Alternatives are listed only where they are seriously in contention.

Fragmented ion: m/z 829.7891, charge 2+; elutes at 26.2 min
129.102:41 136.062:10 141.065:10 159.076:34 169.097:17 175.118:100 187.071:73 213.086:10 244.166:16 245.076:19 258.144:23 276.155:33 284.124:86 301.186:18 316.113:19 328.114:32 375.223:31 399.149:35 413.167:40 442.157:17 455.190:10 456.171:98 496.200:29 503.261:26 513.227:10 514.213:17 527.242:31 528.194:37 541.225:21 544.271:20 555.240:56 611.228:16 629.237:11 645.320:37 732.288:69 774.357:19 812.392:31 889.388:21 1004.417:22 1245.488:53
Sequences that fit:
* GEEGS(ph)DDDETENGPK, almost certain
Modified residues: phosphorylation on S5
Calculated monoisotopic mass: 1657.5628 Da
Matched intensity: 32%
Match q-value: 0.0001
Stretches of unproven order: G1-E2, G4-D6, E11-N12, P14-K15
Fragment ions: 187.071 b(2), 1245.488 y(12)-H3PO4, 129.102 y(1)-H2O, 645.320 y(6), 159.076 a(2), 527.242 y(5)-NH3, 1004.417 y(9), 889.388 y(8), 544.271 y(5), 774.357 y(7), 316.113 b(3), 301.186 y(3), 442.157 b(5)-H3PO4, 244.166 y(2)

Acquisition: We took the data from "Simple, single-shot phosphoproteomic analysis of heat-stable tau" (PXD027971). The study covers Macaca mulatta and Rattus norvegicus. Conditions of this sample: material: dorsolateral prefrontal cortex; time: 7 years of age; age group: young; extract: heat-stable fraction, TiO2 phosphopeptide enrichment. Cleaved with trypsin. Mass spectrometer: Q Exactive.